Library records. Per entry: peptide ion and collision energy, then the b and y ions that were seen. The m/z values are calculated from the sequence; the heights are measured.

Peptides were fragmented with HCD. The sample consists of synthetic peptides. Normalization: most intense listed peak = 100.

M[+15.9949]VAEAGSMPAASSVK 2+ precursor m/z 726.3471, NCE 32
147.113	10 <y1>
246.181	2 <y2>
247.111	77 <b2>
318.148	74 <b3>
333.213	9 <y3>
420.245	18 <y4>
447.191	16 <b4>
491.282	15 <y5>
518.228	7 <b5>
562.320	3 <y6>
575.249	3 <b6>
659.372	100 <y7>
790.413	18 <y8>
877.445	16 <y9>
934.466	76 <y10>
1005.503	61 <y11>
1134.546	44 <y12>
1205.583	70 <y13>
1304.651	2 <y14>

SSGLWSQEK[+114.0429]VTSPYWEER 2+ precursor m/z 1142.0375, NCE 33
175.119	21 <y1>
232.093	18 <b3>
304.162	20 <y2>
345.177	20 <b4>
433.204	14 <y3>
531.256	18 <b5>
618.288	7 <b6>
619.283	17 <y4>
746.347	4 <b7>
782.347	7 <y5>
875.389	7 <b8>
876.913	4 <y13++>
879.400	74 <y6>
966.432	52 <y7>
969.953	5 <y14++>
1067.479	100 <y8>
1117.527	8 <b9>
1166.548	58 <y9>
1408.686	37 <y10>
1537.728	21 <y11>
1665.787	10 <y12>
1752.819	18 <y13>

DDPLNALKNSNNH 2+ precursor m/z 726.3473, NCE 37
156.077	100 <y1>
231.061	10 <b2>
270.120	16 <y2>
328.114	49 <b3>
357.170	2 <y6++>
384.163	9 <y3>
441.198	11 <b4>
449.230	3 <y8++>
471.195	18 <y4>
506.252	10 <y9++>
555.241	8 <b5>
562.794	7 <y10++>
585.238	30 <y5>
611.320	24 <y11++>
626.278	20 <b6>
668.834	2 <y12++>
713.333	31 <y6>
739.362	4 <b7>
826.417	19 <y7>
897.454	16 <y8>
981.500	2 <b9>
1011.497	20 <y9>
1124.581	6 <y10>

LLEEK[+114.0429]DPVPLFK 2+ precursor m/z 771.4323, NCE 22
147.113	9 <y1>
227.175	16 <b2>
294.181	12 <y2>
356.218	8 <b3>
407.265	3 <y3>
485.261	7 <b4>
504.318	100 <y4>
529.306	2 <y8++>
593.827	11 <y9++>
603.386	2 <y5>
624.845	1 <b10++>
658.348	55 <y10++>
698.380	4 <b11++>
700.439	47 <y6>
714.890	28 <y11++>
727.398	23 <b5>
815.466	32 <y7>
842.425	36 <b6>
939.478	1 <b7>
1038.547	68 <b8>
1057.604	16 <y8>
1135.599	2 <b9>
1186.647	15 <y9>
1248.683	8 <b10>
1315.689	16 <y10>
1395.752	11 <b11>

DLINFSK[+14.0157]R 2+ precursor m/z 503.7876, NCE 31
175.119	17 <y1>
229.118	46 <b2>
276.169	2 <y4++>
317.230	3 <y2>
333.190	22 <y5++>
342.202	7 <b3>
389.732	64 <y6++>
404.262	14 <y3>
446.274	55 <y7++>
456.245	2 <b4>
551.330	24 <y4>
603.314	2 <b5>
665.373	100 <y5>
778.457	52 <y6>

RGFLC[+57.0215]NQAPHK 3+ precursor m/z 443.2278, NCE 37
147.113	8 <y1>
191.116	1 <y3++>
214.130	8 <b2>
237.645	1 <b4++>
284.172	31 <y2>
361.198	100 <b3>
381.224	49 <y3>
438.711	2 <b7++>
452.262	13 <y4>
474.282	93 <b4>
580.320	4 <y5>
634.313	21 <b5>
694.363	6 <y6>
748.356	12 <b6>
854.394	2 <y7>
876.414	3 <b7>
947.452	2 <b8>

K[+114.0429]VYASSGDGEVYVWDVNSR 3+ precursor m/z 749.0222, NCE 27
159.092	7 <immonium W>
175.119	6 <y1>
262.151	2 <y2>
342.214	8 <b2>
376.194	8 <y3>
388.688	4 <y6++>
438.222	3 <y7++>
475.262	19 <y4>
490.228	3 <b9++>
505.277	6 <b3>
554.749	10 <b10++>
576.314	7 <b4>
590.289	40 <y5>
604.283	8 <b11++>
662.320	2 <y11++>
663.346	5 <b5>
685.815	3 <b12++>
750.378	2 <b6>
776.369	100 <y6>
807.400	2 <b7>
875.437	44 <y7>
922.427	7 <b8>
979.448	7 <b9>
1038.500	53 <y8>
1108.491	39 <b10>
1137.569	8 <y9>
1207.559	29 <b11>
1370.622	8 <b12>
1469.691	3 <b13>

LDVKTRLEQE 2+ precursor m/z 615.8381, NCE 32
148.060	14 <y1>
229.118	38 <b2>
276.119	11 <y2>
328.187	6 <b3>
405.162	3 <y3>
452.248	33 <y7++>
478.282	10 <b8++>
501.783	100 <y8++>
542.311	14 <b9++>
557.329	3 <b5>
559.296	42 <y9++>
674.347	14 <y5>
713.430	8 <b6>
775.394	93 <y6>
826.515	6 <b7>
903.489	76 <y7>
955.557	23 <b8>
1002.558	26 <y8>
1083.616	3 <b9>
1117.585	15 <y9>

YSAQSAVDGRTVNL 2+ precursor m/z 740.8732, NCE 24
132.102	1 <y1>
246.145	56 <y2>
251.103	28 <b2>
322.140	11 <b3>
345.213	4 <y3>
446.261	6 <y4>
450.198	39 <b4>
537.230	15 <b5>
568.770	8 <b11++>
580.307	17 <y11++>
602.362	4 <y5>
608.267	21 <b6>
615.826	20 <y12++>
618.304	13 <b12++>
659.383	42 <y6>
675.326	35 <b13++>
707.336	14 <b7>
774.410	94 <y7>
822.363	11 <b8>
873.479	85 <y8>
944.516	56 <y9>
1031.548	100 <y10>
1035.485	8 <b10>
1136.533	7 <b11>
1159.607	20 <y11>
1230.644	14 <y12>
1235.601	44 <b12>
1317.676	4 <y13>
1349.644	1 <b13>

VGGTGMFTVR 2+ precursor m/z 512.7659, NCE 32
157.097	29 <b2>
175.119	32 <y1>
214.119	10 <b3>
274.187	3 <y2>
315.166	3 <b4>
375.235	10 <y3>
406.210	6 <y7++>
522.303	32 <y4>
653.344	19 <y5>
710.365	58 <y6>
811.413	13 <y7>
868.435	39 <y8>
925.456	100 <y9>

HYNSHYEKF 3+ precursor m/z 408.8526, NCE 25
166.086	92 <y1>
294.181	35 <y2>
301.130	35 <b2>
320.135	65 <b5++>
362.177	16 <y5++>
401.667	40 <b6++>
405.693	6 <y6++>
415.172	9 <b3>
423.224	13 <y3>
462.714	16 <y7++>
466.188	100 <b7++>
502.204	49 <b4>
530.236	53 <b8++>
544.246	60 <y8++>
586.287	57 <y4>
639.263	30 <b5>
723.346	8 <y5>
802.327	22 <b6>
810.378	10 <y6>
931.369	23 <b7>